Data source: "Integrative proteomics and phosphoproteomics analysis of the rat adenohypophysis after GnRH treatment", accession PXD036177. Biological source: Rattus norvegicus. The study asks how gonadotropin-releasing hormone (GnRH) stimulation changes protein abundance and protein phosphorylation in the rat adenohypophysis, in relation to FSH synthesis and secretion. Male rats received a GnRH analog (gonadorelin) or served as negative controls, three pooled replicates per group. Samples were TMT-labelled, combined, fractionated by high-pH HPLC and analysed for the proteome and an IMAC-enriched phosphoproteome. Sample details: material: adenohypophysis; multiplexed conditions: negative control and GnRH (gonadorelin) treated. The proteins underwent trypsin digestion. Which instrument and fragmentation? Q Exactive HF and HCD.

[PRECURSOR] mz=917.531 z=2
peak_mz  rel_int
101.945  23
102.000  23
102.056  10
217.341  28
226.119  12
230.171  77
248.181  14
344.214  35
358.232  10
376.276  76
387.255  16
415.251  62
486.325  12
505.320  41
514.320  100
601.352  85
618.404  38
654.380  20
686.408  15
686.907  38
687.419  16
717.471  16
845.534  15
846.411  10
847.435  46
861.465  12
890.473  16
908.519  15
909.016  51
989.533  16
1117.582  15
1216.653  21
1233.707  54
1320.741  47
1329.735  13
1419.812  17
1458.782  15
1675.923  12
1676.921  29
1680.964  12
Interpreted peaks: 376.28 [y1 +K(tmt)], 505.32 [y2 +E], 618.40 [y3 +I], 717.47 [y4 +V], 845.53 [y5 +Q], 1233.71 [y8 +PYQ], 1320.74 [y9 +S], 1419.81 [y10 +V], 344.21 [b1 +(tmt)-N], 415.25 [b2 +A], 514.32 [b3 +V], 601.35 [b4 +S], 861.47 [b6 +PY], 989.53 [b7 +Q], 1117.58 [b8 +Q], 1216.65 [b9 +V], 1329.74 [b10 +I], 1458.78 [b11 +E], 387.26 [a2], 486.33 [a3], 908.52 [precursor-H2O 2+], 909.02 [precursor-NH3 2+], 102.06 [imm(E)], 230.17 [cleaved tag]
Possible sequences:
- (tmt)-NAVSPYQQVIEK(tmt)	99%
Modified residues: a TMT 6/10/11-plex tag on the N-terminus and a TMT 6/10/11-plex tag on K12 | Intensity explained: 73% | Bond coverage: 10 of 11 | Specificity: one end was not made by the enzyme